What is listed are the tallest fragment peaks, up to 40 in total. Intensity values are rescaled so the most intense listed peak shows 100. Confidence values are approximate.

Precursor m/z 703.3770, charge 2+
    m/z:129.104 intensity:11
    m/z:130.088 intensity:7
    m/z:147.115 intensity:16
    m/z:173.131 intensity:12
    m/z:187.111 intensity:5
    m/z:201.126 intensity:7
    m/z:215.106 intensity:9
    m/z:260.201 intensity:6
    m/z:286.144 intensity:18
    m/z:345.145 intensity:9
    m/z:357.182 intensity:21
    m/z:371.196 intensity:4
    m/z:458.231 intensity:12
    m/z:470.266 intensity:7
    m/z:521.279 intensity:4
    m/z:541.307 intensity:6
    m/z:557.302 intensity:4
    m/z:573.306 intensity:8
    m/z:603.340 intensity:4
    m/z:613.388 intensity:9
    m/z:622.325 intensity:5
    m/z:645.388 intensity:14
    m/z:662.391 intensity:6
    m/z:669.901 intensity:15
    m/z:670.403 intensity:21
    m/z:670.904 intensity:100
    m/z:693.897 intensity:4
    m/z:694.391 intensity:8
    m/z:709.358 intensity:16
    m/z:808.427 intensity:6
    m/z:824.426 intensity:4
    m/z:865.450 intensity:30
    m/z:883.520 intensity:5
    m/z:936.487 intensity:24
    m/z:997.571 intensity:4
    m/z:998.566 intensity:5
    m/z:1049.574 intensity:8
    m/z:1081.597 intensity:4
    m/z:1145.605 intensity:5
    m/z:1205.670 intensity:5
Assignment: DVAALAGVSTSTASR (prob. 99%)
Monoisotopic mass: 1404.7209 Da
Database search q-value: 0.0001
Protein: LacI family transcriptional regulator (BTBSAS_20211, A0A1D2KQB7)
Neutral mass: 1404.739 Da
Residues the ladder does not order: D1-V2, S11-R15
Identified fragments: 187.111 is a2, 215.106 is b2, 286.144 is b3, 357.182 is b4, 470.266 is b5, 521.279 is y5, 541.307 is b6, 622.325 is y6, 709.358 is y7, 808.427 is y8, 865.450 is y9, 936.487 is y10, 1049.574 is y11

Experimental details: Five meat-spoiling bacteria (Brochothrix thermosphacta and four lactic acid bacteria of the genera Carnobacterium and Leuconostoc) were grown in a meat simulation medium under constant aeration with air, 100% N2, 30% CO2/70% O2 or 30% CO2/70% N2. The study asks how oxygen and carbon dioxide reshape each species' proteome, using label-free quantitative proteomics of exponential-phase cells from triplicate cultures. Experimental condition: material: bacterial cells; medium: meat simulation medium; time: exponential growth phase. The enzyme used for digestion was trypsin. Instrument and fragmentation method: Q Exactive HF-X, HCD.